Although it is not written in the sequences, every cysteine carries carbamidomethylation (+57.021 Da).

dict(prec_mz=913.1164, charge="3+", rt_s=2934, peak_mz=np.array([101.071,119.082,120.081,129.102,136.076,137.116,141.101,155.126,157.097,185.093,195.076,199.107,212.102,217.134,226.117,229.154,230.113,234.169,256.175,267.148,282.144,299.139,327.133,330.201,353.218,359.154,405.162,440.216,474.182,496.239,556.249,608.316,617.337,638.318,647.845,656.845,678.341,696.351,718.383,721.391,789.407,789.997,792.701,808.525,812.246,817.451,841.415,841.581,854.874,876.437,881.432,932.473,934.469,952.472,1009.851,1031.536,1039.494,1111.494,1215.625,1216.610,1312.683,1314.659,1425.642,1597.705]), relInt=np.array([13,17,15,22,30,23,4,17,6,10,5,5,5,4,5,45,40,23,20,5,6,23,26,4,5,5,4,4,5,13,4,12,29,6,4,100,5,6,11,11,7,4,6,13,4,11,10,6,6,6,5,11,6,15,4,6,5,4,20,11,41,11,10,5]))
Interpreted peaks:
mz,ion
155.126,y1
256.175,y2
617.337,y5
718.383,y6
817.451,y7
932.473,y8
1031.536,y9
1215.625,y11
608.316,y11 2+
1312.683,y12
656.845,y12 2+
230.113,b2
359.154,b3
474.182,b4
1111.494,b9
556.249,b9 2+
1425.642,b13
137.116,y1-H2O
647.845,y12-H2O 2+
212.102,b2-H2O
129.102,internal-VG-CO
157.097,internal-VG
185.093,internal-PS
199.107,internal-TP
234.169,internal-PK(+8)
282.144,internal-PPS
496.239,internal-PPSVD
638.318,internal-PK(+8)PFC
101.071,Q immonium
120.081,F immonium
136.076,Y immonium
Match: TQEDPK(+8)PFCVGSAPPSVDVTPTYTK(+8)
Est. probability: 99%
PTMs: a heavy SILAC label on K6 and a heavy SILAC label on K25 | Elemental formula: C108[13C]12H185N25[15N]4O41S | Precursor error: -0.5 ppm | Share of listed intensity explained: 64% | Source protein: BCL-6 corepressor (BCOR, Q6W2J9) | Location: 917-941 | Organism: Homo sapiens | Neutral mass: 2736.327 Da | Stretches of unproven order: T1-Q2, P5-C9, V10-A13, P15-S16, P21-Y23

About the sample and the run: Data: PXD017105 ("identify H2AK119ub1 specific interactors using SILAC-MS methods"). This sample is of Homo sapiens origin. Proteolysis: trypsin. Recorded with HCD fragmentation (instrument: Q Exactive).